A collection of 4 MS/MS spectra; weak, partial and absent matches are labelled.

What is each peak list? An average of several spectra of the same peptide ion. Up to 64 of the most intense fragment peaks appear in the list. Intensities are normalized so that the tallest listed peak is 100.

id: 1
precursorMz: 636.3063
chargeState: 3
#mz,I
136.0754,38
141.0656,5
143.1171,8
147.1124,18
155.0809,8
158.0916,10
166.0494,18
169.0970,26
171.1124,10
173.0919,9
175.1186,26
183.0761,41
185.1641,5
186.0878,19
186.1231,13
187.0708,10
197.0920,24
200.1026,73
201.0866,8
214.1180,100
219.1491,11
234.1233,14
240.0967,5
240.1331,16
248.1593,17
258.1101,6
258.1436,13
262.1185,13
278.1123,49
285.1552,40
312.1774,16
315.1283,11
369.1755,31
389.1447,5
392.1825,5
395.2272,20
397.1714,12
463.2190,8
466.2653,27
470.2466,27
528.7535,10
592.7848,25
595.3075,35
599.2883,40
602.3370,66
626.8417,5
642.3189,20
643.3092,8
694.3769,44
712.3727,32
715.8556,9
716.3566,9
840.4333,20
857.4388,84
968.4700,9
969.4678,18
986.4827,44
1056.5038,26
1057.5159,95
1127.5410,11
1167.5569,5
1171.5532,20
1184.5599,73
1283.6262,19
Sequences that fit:
1. AQYNFVGASEQLESAHR (0.99)
Molecular formula: C82H123N25O28
Protein's organism: Escherichia coli
Matched peaks: {"200.1026": "b2+", "1184.5599": "y11+", "183.0761": "b2-NH3+", "599.2883": "y5+", "136.0754": "Y immonium", "712.3727": "y6+", "470.2466": "y4+", "175.1186": "y1+", "1056.5038": "y9+", "592.7848": "y11++", "642.3189": "y12++", "840.4333": "y7+", "1283.6262": "y12+", "969.4678": "y8+", "312.1774": "y2+", "1127.5410": "y10+", "528.7535": "y9++", "158.0916": "y1-NH3+", "716.3566": "y13++ isotope", "715.8556": "y13++"}

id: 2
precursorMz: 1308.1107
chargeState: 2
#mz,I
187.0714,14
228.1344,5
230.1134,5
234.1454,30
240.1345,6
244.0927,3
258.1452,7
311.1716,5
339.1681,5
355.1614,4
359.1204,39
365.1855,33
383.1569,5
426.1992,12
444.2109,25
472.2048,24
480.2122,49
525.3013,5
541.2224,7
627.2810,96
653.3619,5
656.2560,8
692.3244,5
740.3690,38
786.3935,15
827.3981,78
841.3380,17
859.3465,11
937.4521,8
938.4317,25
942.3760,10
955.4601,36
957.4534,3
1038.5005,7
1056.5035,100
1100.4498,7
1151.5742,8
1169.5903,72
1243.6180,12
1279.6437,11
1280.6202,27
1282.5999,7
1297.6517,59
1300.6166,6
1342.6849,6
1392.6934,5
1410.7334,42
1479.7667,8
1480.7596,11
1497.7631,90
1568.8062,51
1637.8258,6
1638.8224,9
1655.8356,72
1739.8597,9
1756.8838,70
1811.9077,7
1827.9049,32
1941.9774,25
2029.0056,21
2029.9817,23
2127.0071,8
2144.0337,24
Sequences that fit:
1. DAN[Deamidated]GIN[Deamidated]SNATSASLQLTQSIFDMSK (0.70)
2. DAN[Deamidated]GINSN[Deamidated]ATSASLQLTQSIFDMSK (0.30)
Protein's organism: Escherichia coli
Matched peaks for the leading candidate: {"1056.5035": "y9+", "627.2810": "y5+", "1497.7631": "y13+", "827.3981": "y7+", "1655.8356": "y15+", "1169.5903": "y10+", "1756.8838": "y16+", "1297.6517": "y11+", "1568.8062": "y14+", "480.2122": "y4+", "1410.7334": "y12+", "359.1204": "b4+", "740.3690": "y6+", "955.4601": "y8+", "365.1855": "y3+", "1827.9049": "y17+", "234.1454": "y2+", "1280.6202": "y11-NH3+", "938.4317": "y8-NH3+", "1941.9774": "y18+", "444.2109": "a5+", "472.2048": "b5+", "2144.0337": "y20+", "2029.9817": "y19+ isotope", "2029.0056": "y19+", "841.3380": "b9-H2O+", "187.0714": "b2+", "859.3465": "b9+", "1279.6437": "y11-H2O+", "1480.7596": "y13-H2O+ isotope", "942.3760": "b10-H2O+", "1739.8597": "y16-NH3+", "1638.8224": "y15-NH3+", "937.4521": "y8-H2O+", "2127.0071": "y20-NH3+", "656.2560": "b7-H2O+", "1151.5742": "y10-H2O+", "1479.7667": "y13-H2O+", "1100.4498": "b12-H2O+", "1038.5005": "y9-H2O+", "1637.8258": "y15-H2O+", "230.1134": "internal TQ", "244.0927": "internal AN[Deamidated]G"}

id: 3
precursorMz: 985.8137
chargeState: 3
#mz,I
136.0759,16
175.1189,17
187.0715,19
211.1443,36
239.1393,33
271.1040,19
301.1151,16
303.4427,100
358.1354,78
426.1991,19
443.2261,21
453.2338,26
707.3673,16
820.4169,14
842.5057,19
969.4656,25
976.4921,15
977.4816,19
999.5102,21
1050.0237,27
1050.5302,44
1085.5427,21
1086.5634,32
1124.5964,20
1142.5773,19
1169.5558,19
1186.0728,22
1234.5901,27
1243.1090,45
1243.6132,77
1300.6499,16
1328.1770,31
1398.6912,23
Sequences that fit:
1. DANGINSNATSASLQLTQSIFDMSKWR (0.99)
Molecular formula: C125H199N37O44S
Protein's organism: Escherichia coli
Matched peaks: {"358.1354": "b4+", "1243.6132": "y22++ isotope", "1243.1090": "y22++", "1050.5302": "y18++ isotope", "1328.1770": "y24++", "1234.5901": "y22-NH3++", "1050.0237": "y18++", "969.4656": "y7+", "1398.6912": "y11+", "1186.0728": "y21++", "1085.5427": "y19++", "999.5102": "y17++", "187.0715": "b2+", "1142.5773": "y20++", "175.1189": "y1+", "707.3673": "y5+", "301.1151": "b3+", "820.4169": "y13++"}

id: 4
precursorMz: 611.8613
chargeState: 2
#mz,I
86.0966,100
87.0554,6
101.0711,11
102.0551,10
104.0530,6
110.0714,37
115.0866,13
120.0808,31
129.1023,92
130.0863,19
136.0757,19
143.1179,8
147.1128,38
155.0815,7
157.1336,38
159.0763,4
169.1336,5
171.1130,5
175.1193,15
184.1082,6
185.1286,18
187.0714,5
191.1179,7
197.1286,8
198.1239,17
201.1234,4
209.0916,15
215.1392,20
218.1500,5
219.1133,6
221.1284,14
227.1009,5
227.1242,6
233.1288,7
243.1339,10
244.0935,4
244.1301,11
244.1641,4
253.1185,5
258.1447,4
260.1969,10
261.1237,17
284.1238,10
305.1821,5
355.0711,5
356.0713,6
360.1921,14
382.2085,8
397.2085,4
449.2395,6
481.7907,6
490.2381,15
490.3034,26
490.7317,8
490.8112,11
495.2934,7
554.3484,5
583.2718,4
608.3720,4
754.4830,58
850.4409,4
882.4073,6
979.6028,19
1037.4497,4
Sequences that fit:
1. DKPQPVNALLK (0.99)
Molecular formula: C55H95N15O16
Protein's organism: Escherichia coli
Matched peaks: {"86.0966": "L/I immonium", "129.1023": "y1-H2O+", "754.4830": "y7+", "147.1128": "y1+", "490.3034": "y9++", "979.6028": "y9+", "130.0863": "y1-NH3+", "490.8112": "y9++ isotope", "244.1301": "b2+", "101.0711": "Q immonium", "260.1969": "y2+", "382.2085": "internal PVNA", "495.2934": "internal PVNAL", "87.0554": "N immonium", "481.7907": "y9-NH3++", "227.1009": "b2-NH3+", "554.3484": "y10++", "850.4409": "b8+", "608.3720": "internal PVNALL"}

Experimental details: Origin (species): Escherichia coli. Ions fragmented via HCD.